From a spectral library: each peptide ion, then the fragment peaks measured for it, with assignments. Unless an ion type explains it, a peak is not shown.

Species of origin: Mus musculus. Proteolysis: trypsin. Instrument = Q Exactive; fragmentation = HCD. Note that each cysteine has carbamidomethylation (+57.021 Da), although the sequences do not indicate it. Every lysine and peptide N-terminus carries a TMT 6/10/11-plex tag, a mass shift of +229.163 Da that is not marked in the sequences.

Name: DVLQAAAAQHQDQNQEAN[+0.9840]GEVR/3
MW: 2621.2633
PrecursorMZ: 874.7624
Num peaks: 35
101.071 14 Imm-Q
110.072 92 Imm-H
143.082 10 internal-AA
158.093 10 y1-NH3+
175.119 35 y1+
230.170 24 intact tag
244.092 10 internal-QD
257.160 10 y2-NH3+
266.124 20 internal-QH
274.187 77 y2+
345.197 57 b1+
381.152 10 internal-HQD
416.271 13 a2+
444.265 55 b2+
460.251 100 y4+
557.349 61 b3+
575.278 10 y5+
646.316 21 y6+
657.410 9 a4+
685.407 80 b4+
756.444 54 b5+
775.358 4 y7+
827.482 64 b6+
898.519 43 b7+
903.417 9 y8+
969.558 29 b8+
1017.455 12 y9+
1097.614 20 b9+
1128.493 14 y10-NH3+
1145.511 9 y10+
1146.518 10 y10+ 13C
1260.547 24 y11+
1371.575 12 y12-NH3+
1388.609 6 y12+
1525.670 6 y13+
Estimated probability: 0.99